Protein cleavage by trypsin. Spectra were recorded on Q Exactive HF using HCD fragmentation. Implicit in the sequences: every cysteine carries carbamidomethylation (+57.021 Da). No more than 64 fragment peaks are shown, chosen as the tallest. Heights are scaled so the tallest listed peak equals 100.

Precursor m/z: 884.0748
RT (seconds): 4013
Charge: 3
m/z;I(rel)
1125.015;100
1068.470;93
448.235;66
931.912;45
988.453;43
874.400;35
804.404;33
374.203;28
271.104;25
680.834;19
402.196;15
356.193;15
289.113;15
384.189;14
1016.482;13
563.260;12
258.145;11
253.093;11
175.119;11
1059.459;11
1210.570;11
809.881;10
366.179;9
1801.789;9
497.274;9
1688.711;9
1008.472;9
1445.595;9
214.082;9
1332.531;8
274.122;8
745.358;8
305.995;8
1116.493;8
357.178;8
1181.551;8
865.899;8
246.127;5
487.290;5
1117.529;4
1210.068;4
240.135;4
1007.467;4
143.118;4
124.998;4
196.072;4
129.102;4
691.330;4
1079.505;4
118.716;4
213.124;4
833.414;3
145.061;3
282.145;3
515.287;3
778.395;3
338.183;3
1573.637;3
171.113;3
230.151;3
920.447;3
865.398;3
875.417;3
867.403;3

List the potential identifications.
1) GSSGILCLDEEESRTPDIQN[Deamidated]CLR (firm)

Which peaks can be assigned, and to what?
{"143.118": "int GI-CO", "145.061": "b2", "171.113": "int GI", "175.119": "y1", "214.082": "b3-H2O", "240.135": "int SGI-H2O", "246.127": "int LC-CO", "258.145": "int SGI", "271.104": "b4-H2O", "274.122": "int LC", "289.113": "b4", "357.178": "int DIQ", "374.203": "a5", "384.189": "b5-H2O", "402.196": "b5", "448.235": "y3", "487.290": "a6", "497.274": "b6-H2O", "515.287": "b6", "563.260": "y4", "680.834": "y11^2", "745.358": "y12^2", "804.404": "y6", "809.881": "y13^2", "865.398": "y14-H2O^2", "874.400": "y14^2", "931.912": "y15^2", "988.453": "y16^2", "1016.482": "y8", "1059.459": "y17-H2O^2", "1068.470": "y17^2", "1116.493": "y18-NH3^2", "1117.529": "y9", "1125.015": "y18^2", "1181.551": "y19^2", "1210.068": "y20^2", "1210.570": "y20^2+i"}

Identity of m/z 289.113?
It is b4 at m/z 289.113: the first 4 residues (GSSG), charge 1+.

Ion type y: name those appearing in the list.
y1, y3, y4, y6, y8, y9, y11, y12, y13, y14, y15, y16, y17, y18, y19 and y20.